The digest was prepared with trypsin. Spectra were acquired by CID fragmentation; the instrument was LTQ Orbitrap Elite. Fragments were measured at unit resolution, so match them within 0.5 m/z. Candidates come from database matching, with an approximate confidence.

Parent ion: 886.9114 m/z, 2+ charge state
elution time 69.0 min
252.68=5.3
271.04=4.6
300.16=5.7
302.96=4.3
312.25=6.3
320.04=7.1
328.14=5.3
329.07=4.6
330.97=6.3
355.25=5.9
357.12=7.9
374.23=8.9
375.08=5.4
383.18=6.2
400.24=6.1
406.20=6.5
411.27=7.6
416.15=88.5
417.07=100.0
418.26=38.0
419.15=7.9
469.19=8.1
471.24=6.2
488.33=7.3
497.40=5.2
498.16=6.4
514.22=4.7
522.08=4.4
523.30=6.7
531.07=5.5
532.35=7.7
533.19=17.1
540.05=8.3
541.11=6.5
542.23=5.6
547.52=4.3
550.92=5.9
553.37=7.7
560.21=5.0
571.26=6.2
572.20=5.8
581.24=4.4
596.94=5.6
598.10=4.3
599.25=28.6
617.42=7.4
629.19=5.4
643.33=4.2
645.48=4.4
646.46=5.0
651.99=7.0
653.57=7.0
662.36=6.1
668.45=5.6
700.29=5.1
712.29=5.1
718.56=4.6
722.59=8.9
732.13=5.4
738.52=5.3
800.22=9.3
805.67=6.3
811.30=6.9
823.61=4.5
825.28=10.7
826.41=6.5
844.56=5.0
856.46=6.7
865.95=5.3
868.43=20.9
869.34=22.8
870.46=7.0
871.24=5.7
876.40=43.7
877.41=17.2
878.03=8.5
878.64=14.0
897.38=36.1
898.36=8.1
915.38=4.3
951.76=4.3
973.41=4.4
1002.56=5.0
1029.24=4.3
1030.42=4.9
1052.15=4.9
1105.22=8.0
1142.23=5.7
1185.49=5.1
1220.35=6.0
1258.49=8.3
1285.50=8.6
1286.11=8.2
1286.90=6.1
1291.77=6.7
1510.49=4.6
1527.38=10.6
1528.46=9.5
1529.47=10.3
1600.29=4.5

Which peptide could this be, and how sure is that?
{"YRYANNDMQELEAR": "99%"}

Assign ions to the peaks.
[(488.33, "y4"), (617.42, "y5"), (876.40, "y7"), (1105.22, "y9"), (320.04, "b2"), (668.45, "b5"), (897.38, "b7"), (1285.50, "b10"), (1527.38, "b12"), (800.22, "b13^2"), (357.12, "y3-18"), (471.24, "y4-17"), (599.25, "y5-18"), (973.41, "y8-18"), (869.34, "a7"), (878.03, "p-18^2"), (877.41, "y7+i"), (898.36, "b7+i"), (1528.46, "b12+i")]